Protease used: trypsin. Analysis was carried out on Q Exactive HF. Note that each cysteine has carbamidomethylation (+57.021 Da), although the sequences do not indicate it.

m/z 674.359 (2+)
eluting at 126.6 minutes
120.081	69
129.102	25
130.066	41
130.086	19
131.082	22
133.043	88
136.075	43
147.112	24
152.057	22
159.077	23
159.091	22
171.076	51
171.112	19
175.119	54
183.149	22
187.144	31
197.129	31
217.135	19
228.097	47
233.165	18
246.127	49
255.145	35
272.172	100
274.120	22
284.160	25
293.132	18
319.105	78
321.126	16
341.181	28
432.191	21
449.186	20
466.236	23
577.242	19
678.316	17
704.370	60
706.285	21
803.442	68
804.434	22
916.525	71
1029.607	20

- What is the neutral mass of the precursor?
  By the relation M = (m/z − 1.00728) × 2, M is 1346.703 Da.

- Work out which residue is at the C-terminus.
  Arginine [R].

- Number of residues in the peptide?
  It contains 12 residues.

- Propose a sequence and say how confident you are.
  SACIIVGVFEPR
Conf.: 0.99

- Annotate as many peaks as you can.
  - imm. F, 120.081
- a2, 131.082
- imm. C(cam), 133.043
- b2, 159.077
- y1, 175.119
- internal-CI-CO, 246.127
- y2-NH3, 255.145
- y2, 272.172
- internal-CI, 274.120
- b3, 319.105
- b4, 432.191
- y6, 704.370
- y7, 803.442
- y8, 916.525
- y9, 1029.607